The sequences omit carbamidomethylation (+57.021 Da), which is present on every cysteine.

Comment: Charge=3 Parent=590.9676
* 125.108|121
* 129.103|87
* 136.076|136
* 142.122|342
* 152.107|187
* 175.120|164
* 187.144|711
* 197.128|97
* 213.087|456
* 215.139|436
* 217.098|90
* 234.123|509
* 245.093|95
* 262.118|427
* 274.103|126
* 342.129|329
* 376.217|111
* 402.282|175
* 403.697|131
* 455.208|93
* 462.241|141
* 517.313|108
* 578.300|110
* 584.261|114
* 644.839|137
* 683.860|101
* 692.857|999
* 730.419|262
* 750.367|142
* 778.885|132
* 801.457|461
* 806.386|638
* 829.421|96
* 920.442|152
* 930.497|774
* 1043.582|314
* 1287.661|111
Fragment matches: 175.12 = y1 +R, 402.28 = y3 +KV, 517.31 = y4 +D, 730.42 = y6 +NV, 801.46 = y7 +A, 930.50 = y8 +E, 1043.58 = y9 +I, 1287.66 = y11 +DE, 692.86 = y12^2 +P, 750.37 = y13^2 +D, 778.89 = y14^2 +G, 829.42 = y15^2 +T, 215.14 = b2 +LT, 578.30 = y10-17^2, 683.86 = y12-18^2, 197.13 = b2-18, 187.14 = a2, 213.09 = DP internal, 274.10 = TGD internal, 342.13 = PDE internal
Proposed peptides:
  LTGDPDEIEANVDKVR, 0.99
Molecular formula: C74H123N21O29 | Calculated mass: 1769.8796 Da | Explained intensity: 63% | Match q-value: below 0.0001 | Protein match: Alkylphosphonate utilization operon protein PhnA (CCNA_03100, A0A0H3CBE6) | Organism: Caulobacter vibrioides | Measured neutral mass: 1769.881 Da

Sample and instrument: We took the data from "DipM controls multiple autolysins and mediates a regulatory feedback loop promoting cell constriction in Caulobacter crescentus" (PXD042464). The sample derives from Caulobacter vibrioides. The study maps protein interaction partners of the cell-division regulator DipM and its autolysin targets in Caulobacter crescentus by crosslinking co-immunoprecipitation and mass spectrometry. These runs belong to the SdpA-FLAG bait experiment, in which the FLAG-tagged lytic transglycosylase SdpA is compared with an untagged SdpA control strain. The sample: strain: NA1000 derivative; material: cells; extract: anti-FLAG co-immunoprecipitation after formaldehyde crosslinking. Protein digestion was performed with trypsin. MS/MS on Q Exactive Plus, fragmentation by HCD.